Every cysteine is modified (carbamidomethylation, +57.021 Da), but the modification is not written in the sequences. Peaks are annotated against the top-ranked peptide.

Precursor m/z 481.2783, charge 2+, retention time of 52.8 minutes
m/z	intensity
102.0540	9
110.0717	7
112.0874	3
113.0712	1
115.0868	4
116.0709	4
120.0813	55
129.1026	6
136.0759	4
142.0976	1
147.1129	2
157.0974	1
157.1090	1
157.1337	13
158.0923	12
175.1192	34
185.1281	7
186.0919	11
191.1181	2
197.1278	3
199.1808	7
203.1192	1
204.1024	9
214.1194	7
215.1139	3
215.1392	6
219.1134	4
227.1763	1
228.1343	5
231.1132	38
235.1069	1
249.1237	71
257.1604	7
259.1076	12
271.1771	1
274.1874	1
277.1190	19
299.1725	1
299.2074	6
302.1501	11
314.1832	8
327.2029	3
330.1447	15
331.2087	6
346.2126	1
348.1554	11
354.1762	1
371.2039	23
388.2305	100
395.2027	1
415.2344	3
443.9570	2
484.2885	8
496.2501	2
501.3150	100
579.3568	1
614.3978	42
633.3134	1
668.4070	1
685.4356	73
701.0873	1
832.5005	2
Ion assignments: y1 at 175.1192, y2 at 274.1874, y3 at 331.2087, y4 at 388.2305, y5 at 501.3150, y6 at 614.3978, y7 at 685.4356, y8 at 832.5005, b2 at 277.1190, b3 at 348.1554, y1-H2O at 157.1090, y1-NH3 at 158.0923, y2-NH3 at 257.1604, y3-NH3 at 314.1832, y4-NH3 at 371.2039, y5-NH3 at 484.2885, y7-NH3 at 668.4070, b2-H2O at 259.1076, b3-H2O at 330.1447, a1 at 102.0540, a2 at 249.1237, int. GV-CO at 129.1026, int. GV at 157.0974, int. AL-CO at 157.1337, int. AL at 185.1281, int. FA-CO at 191.1181, int. LI-CO at 199.1808, int. GGV at 214.1194, int. FA at 219.1134, int. LI at 227.1763, int. IGG at 228.1343, int. IGGV at 327.2029, immonium R-NH3 at 112.0874, immonium F at 120.0813
Top hit: EFALIGGVR
Confidence: 99%
Modifications: none
Formula: C44H72N12O12
Theoretical neutral mass: 960.5393 Da
Precursor error: +2.9 ppm
Explained intensity: 84%
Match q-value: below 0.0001
Protein: Beta-galactosidase (lacZ, A0A0B7GXG2)
Residues the ladder does not order: none

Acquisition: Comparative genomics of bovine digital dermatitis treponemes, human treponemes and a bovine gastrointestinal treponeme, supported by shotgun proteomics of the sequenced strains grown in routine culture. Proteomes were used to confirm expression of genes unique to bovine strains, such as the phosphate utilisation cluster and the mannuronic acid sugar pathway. Experimental condition: material: cell pellet. Proteolysis: trypsin. Mass spectrometer used: Q Exactive.